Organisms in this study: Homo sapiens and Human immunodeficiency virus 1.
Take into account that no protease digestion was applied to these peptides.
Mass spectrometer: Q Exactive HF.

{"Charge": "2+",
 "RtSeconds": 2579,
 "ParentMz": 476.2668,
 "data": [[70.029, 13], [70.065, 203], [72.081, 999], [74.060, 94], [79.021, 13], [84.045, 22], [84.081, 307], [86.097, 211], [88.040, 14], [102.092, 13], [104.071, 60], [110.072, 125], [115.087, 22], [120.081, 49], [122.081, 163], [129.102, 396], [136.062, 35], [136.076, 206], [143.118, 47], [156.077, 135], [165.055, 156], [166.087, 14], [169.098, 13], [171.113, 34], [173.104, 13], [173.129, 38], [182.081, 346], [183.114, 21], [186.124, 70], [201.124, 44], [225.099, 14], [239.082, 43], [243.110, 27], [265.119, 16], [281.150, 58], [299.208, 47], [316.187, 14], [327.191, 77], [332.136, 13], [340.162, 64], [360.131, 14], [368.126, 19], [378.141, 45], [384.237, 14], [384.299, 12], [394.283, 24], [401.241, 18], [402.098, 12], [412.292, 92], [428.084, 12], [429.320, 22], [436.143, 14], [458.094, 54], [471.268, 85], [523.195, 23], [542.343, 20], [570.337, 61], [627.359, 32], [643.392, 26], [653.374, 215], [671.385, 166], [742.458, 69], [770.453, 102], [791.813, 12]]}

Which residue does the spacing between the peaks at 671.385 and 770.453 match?
The gap is 99.068, which matches valine (V), residue mass 99.068.

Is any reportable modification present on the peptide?
Negative.

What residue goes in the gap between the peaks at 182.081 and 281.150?
The gap amounts to 99.069; the matching residue is valine (V) at residue mass 99.068.

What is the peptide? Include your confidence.
1. RAVGSVTVY, 98%

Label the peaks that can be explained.
72.081: imm V, 74.060: imm T, 136.076: imm Y, 143.118: internal AV-CO, 171.113: internal AV, 173.129: internal VT-CO, 182.081: y1, 183.114: internal VT-H2O, 201.124: internal VT, 281.150: y2, 327.191: b7-H2O++, 384.237: b4, 471.268: b5, 542.343: a6, 570.337: b6, 643.392: a7, 653.374: b7-H2O, 671.385: b7, 742.458: a8, 770.453: b8